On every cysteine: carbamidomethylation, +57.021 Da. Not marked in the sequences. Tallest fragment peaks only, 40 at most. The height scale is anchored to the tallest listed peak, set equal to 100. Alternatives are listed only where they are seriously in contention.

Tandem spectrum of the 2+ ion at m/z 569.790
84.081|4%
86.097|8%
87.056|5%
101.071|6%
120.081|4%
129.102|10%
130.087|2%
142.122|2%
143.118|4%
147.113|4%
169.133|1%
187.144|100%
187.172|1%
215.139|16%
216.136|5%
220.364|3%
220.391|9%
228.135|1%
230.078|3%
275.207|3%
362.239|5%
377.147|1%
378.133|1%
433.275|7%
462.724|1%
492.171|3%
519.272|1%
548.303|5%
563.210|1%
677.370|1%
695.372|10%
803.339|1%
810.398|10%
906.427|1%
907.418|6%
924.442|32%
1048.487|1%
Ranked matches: {"TLNDFDASKK": "very strong"}
Mods: none | Calculated monoisotopic mass: 1137.5666 Da | Matched intensity: 88% | Cleavages seen: 8 of 9
What each peak is:
84.081 Imm-K-NH3
86.097 Imm-L/I
87.056 Imm-N
120.081 Imm-F
129.102 y1-H2O
130.087 y1-NH3
147.113 y1
187.144 a2
215.139 b2
216.136 SK internal
228.135 LN internal
230.078 ND internal
275.207 y2
362.239 y3
377.147 NDF internal
433.275 y4
462.724 y8²⁺
492.171 NDFD internal
548.303 y5
695.372 y6
810.398 y7
906.427 y8-H2O
907.418 y8-NH3
924.442 y8

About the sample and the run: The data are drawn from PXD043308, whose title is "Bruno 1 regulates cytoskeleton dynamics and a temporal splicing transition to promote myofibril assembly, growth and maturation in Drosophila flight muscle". Species sampled: Drosophila melanogaster. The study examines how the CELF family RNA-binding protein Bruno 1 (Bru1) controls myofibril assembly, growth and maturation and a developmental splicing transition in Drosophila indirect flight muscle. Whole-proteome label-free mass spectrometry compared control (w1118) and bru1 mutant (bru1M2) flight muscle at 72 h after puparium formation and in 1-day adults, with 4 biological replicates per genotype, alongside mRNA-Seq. Dissected flight muscle (30 flies per sample) processed with iST kit (trypsin); peptides separated on 25 cm C18 nanoLC column, 100 min gradient; Q Exactive HF, data-dependent top-10 acquisition, label-free. Recorded for this sample: material: flight muscle. The sample was digested using trypsin. The instrument in this experiment was Q Exactive HF; ions were fragmented by HCD.